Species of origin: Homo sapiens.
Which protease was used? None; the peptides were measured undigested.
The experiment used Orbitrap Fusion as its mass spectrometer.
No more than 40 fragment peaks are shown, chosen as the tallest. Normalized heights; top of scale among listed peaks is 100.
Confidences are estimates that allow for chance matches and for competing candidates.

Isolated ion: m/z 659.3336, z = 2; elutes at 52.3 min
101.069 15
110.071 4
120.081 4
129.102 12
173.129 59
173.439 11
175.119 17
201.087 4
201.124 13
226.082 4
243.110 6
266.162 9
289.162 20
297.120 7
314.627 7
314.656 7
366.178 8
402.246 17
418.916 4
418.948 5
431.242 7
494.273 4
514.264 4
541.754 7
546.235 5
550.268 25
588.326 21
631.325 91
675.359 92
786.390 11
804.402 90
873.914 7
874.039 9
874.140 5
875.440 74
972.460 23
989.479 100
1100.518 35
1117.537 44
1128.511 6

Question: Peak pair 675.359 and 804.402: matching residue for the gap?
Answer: They sit 129.043 apart, and that matches glutamate (E) (residue mass 129.043).

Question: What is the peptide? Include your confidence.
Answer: SLQNAESWINR
Probability: 0.99

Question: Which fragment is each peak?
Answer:
mz,ion
173.129,a2
175.119,y1
201.087,AE internal
201.124,b2
243.110,QN internal
289.162,y2
402.246,y3
514.264,b5
550.268,y9-H2O²⁺
588.326,y4
675.359,y5
786.390,y6-H2O
804.402,y6
875.440,y7
972.460,y8-NH3
989.479,y8
1100.518,y9-NH3
1117.537,y9

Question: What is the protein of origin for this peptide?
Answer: Disco-interacting protein 2 homolog B (DIP2B, Q9P265), residues 167 to 177.